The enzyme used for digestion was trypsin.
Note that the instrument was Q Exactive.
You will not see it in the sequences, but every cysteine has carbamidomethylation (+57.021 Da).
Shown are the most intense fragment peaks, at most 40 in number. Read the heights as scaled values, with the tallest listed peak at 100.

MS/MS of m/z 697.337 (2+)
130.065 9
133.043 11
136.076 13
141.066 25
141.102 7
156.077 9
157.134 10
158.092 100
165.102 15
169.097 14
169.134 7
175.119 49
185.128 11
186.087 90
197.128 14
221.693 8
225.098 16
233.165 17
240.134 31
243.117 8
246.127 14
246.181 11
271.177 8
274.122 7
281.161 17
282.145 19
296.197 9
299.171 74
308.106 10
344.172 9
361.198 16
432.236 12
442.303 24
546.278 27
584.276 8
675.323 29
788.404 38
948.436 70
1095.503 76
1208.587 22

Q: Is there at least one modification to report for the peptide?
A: None.

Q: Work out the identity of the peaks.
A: 175.119: y1 +R | 361.198: y2 +W | 432.236: y3 +A | 546.278: y4 +N | 675.323: y5 +E | 788.404: y6 +L | 948.436: y7 +C | 1095.503: y8 +F | 1208.587: y9 +L | 186.087: b2 +NA | 299.171: b3 +L | 344.172: y2-NH3 | 281.161: b3-H2O | 282.145: b3-NH3 | 158.092: a2 | 271.177: a3 | 157.134: int. AL-CO | 185.128: int. AL | 246.127: int. CL-CO | 274.122: int. CL | 308.106: int. FC | 133.043: C(cam) immonium

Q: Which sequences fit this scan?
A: {"NALFCLENAWR": 0.99}

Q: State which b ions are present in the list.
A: b2 and b3.